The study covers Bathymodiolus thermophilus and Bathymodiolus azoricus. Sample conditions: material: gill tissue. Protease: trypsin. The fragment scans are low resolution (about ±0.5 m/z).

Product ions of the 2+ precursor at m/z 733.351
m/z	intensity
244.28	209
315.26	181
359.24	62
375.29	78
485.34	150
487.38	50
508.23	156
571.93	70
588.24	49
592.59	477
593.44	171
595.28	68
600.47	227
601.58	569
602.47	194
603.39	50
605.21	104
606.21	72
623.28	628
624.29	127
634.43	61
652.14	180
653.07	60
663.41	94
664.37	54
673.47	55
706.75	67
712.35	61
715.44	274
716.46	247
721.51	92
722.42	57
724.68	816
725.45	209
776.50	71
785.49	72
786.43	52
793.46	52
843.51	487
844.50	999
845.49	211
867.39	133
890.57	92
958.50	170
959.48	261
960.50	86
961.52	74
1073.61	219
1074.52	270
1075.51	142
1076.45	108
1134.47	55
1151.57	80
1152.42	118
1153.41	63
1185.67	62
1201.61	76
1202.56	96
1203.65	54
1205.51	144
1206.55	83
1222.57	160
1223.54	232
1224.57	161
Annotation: 244.28 is y2; 315.26 is y3; 375.29 is b3-H2O; 485.34 is y5; 508.23 is b4; 592.59 is y11-H2O++; 595.28 is a5; 601.58 is y11++; 605.21 is b5-H2O; 623.28 is b5; 624.29 is b5 isotope; 652.14 is y12++; 724.68 is p-H2O++; 843.51 is y8; 867.39 is b7; 958.50 is y9; 1073.61 is y10; 1134.47 is b10-NH3; 1151.57 is b10; 1201.61 is y11; 1205.51 is b11-NH3; 1206.55 is b11-NH3 isotope; 1222.57 is b11
Likeliest peptide: YTQDDPFNGLAPK (confident, 99%)
Formula: C66H96N16O22 | Bond coverage: 9 of 12 | Neutral mass: 1464.687 Da | Order not shown by the fragments: P6-F7, G9-L10, P12-K13